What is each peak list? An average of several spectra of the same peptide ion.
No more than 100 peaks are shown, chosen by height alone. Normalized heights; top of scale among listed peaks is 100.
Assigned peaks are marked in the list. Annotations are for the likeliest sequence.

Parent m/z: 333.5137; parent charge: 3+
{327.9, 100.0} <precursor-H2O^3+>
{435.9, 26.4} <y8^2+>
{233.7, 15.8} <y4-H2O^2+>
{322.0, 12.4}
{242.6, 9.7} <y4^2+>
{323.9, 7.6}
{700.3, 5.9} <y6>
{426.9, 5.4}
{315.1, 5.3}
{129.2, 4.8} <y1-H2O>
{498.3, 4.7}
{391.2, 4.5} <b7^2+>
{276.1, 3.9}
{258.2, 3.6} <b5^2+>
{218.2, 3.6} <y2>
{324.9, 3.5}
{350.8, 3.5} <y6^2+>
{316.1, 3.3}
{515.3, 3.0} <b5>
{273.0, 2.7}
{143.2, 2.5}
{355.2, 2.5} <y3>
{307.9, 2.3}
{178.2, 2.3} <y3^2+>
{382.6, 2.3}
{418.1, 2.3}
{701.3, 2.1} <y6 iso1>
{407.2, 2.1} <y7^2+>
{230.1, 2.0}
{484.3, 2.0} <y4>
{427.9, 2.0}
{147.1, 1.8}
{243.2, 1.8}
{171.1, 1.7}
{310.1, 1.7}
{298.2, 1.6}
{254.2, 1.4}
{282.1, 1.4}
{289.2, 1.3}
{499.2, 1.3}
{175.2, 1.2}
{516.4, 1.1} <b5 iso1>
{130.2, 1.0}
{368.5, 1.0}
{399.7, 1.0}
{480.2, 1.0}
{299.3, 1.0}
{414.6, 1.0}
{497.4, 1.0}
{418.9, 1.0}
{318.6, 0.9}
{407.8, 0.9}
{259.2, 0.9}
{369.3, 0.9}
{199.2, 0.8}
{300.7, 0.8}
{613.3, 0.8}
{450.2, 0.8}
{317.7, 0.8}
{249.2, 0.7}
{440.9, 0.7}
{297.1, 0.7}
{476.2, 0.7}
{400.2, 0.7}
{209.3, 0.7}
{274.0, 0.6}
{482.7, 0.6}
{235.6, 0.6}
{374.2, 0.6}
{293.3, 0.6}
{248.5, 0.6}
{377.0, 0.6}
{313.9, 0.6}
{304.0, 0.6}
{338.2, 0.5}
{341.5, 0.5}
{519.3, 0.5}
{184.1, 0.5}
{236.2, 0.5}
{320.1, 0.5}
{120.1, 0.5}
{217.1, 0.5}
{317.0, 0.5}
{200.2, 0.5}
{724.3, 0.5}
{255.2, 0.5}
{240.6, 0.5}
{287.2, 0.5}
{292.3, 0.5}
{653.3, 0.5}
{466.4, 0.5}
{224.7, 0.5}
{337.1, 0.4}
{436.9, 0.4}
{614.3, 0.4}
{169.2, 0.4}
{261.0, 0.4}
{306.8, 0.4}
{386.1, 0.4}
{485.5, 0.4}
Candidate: KGISEEHAK (confidence 0.99)
Calculated mass: 997.5193 Da | Bonds covered: 6 of 8

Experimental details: The sample is from Schizosaccharomyces pombe. Peptides were fragmented with CID. Fragment masses are of low resolution, good to about 0.5 m/z.